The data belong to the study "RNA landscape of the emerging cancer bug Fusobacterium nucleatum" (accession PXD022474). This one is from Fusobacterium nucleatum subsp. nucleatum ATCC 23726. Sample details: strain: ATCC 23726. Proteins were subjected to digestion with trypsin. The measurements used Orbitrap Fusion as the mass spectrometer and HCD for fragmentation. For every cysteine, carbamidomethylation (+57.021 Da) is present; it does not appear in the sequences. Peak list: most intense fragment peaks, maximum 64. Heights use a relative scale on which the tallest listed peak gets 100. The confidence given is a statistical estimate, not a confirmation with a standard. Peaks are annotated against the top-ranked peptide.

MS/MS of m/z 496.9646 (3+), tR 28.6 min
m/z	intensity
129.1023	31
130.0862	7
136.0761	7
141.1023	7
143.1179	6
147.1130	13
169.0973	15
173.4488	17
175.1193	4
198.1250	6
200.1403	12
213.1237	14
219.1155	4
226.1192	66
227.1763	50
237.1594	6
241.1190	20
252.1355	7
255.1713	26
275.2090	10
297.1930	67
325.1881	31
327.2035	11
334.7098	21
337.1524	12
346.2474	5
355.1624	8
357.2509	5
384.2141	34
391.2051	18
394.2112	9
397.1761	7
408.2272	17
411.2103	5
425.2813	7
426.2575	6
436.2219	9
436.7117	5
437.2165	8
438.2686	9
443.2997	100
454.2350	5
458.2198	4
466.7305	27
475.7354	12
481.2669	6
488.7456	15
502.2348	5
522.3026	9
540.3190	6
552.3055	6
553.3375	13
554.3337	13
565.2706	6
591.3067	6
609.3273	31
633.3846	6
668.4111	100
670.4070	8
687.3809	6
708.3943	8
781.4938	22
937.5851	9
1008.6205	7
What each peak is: 147.1130 y1 +K, 275.2090 y2 +K, 346.2474 y3 +A, 443.2997 y4 +P, 668.4111 y6 +PQ, 334.7098 y6++, 781.4938 y7 +L, 937.5851 y9 +GV, 1008.6205 y10 +A, 553.3375 y11++ +P, 255.1713 b2 +(ac)-VI, 384.2141 b3 +E, 481.2669 b4 +P, 552.3055 b5 +A, 609.3273 b6 +G, 708.3943 b7 +V, 129.1023 y1-H2O, 130.0862 y1-NH3, 554.3337 y5-NH3, 237.1594 b2-H2O, 227.1763 a2, 141.1023 int(PA-CO), 169.0973 int(PA), 198.1250 int(PQ-CO), 200.1403 int(AK), 226.1192 int(PQ), 297.1930 int(PAK), 325.1881 int(PAGV), 355.1624 int(EPAG), 394.2112 int(PQPA), 522.3026 int(PQPAK)
Top candidate: (ac)-VIEPAGVLPQPAKK (confidence 90%)
Calculated monoisotopic mass: 1487.8712 Da
Matched intensity: 71%
Bond coverage: 11 of 13
Species: Fusobacterium nucleatum
Precursor neutral mass: 1487.872 Da
Order not shown by the fragments: V1-I2, P9-Q10